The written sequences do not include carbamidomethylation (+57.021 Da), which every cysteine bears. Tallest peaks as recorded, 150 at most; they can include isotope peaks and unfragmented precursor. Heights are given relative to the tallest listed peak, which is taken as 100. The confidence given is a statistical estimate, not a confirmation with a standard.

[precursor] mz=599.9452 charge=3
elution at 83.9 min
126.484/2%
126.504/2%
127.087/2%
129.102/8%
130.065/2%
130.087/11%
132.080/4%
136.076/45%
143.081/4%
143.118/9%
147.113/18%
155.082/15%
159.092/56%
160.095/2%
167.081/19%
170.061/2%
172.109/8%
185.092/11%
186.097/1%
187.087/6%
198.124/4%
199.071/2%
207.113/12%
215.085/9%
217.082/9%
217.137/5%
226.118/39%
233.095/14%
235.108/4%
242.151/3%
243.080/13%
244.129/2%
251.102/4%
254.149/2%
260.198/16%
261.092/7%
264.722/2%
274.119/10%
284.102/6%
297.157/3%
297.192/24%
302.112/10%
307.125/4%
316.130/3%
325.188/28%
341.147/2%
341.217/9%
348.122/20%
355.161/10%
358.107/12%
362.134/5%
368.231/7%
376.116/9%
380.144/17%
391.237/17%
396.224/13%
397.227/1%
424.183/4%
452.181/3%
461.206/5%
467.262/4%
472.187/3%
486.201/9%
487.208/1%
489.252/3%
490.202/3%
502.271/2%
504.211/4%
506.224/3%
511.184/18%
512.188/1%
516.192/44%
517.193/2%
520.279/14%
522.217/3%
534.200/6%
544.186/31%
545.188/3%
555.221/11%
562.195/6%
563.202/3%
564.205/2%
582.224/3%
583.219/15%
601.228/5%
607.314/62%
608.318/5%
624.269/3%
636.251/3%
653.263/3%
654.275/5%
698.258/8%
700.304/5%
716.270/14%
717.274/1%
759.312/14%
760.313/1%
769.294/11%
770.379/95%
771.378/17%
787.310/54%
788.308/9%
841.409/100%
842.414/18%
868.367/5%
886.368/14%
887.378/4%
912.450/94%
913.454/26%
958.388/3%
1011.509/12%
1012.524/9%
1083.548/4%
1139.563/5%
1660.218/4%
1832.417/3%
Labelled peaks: 147.113: y1 +K; 260.198: y2 +I; 391.237: y3 +M; 520.279: y4 +E; 607.314: y5 +S; 770.379: y6 +Y; 841.409: y7 +A; 912.450: y8 +A; 1011.509: y9 +V; 1139.563: y11 +GA; 261.092: b2 +EM; 376.116: b3 +D; 562.195: b4 +W; 716.270: b6 +PG; 787.310: b7 +A; 886.368: b8 +V; 129.102: y1-H2O; 130.087: y1-NH3; 502.271: y4-H2O; 243.080: b2-H2O; 358.107: b3-H2O; 544.186: b4-H2O; 698.258: b6-H2O; 769.294: b7-H2O; 868.367: b8-H2O; 233.095: a2; 348.122: a3; 534.200: a4; 759.312: a7; 127.087: internal PG-CO; 143.081: internal AA; 155.082: internal PG; 199.071: internal SE-H2O; 207.113: internal AY-CO; 217.082: internal SE; 226.118: internal PGA; 235.108: internal AY; 242.151: internal AVA; 251.102: internal YS; 274.119: internal DW-CO; 302.112: internal DW; 325.188: internal PGAV; 362.134: internal YSE-H2O; 380.144: internal YSE; 396.224: internal PGAVA; 461.206: internal SEMI; 467.262: internal PGAVAA; 511.184: internal YSEM; 136.076: immonium Y; 159.092: immonium W; 160.095: immonium W isotope; 397.227: internal PGAVA isotope; 512.188: internal YSEM isotope; 545.188: b4-H2O isotope; 563.202: b4 isotope; 564.205: b4 2nd isotope; 608.318: y5 isotope; 717.274: b6 isotope; 760.313: a7 isotope; 771.378: y6 isotope; 788.308: b7 isotope; 842.414: y7 isotope; 887.378: b8 isotope; 913.454: y8 isotope
Putative peptide: EMDWPGAVAAYSEMIK - 99%
Mods: none | Precursor error: +1.3 ppm | Explained intensity: 78% | Cleavages seen: 14 of 15 | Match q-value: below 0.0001 | Source protein: STI1 domain-containing protein (SMACR_01394, A0A8S8ZUE7) | Location: 397-412 | Neutral mass: 1796.814 Da

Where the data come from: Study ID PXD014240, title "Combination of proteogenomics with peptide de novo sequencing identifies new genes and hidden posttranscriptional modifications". The sample is from Sordaria macrospora. Experimental condition: strain: R19027 (wild type); genotype: wild type; genome: PRJNA391581; material: mycelium; time: 7 days; medium: BMM liquid medium; method: trypsin digestion, pH 8. The peptides come from proteins digested with trypsin.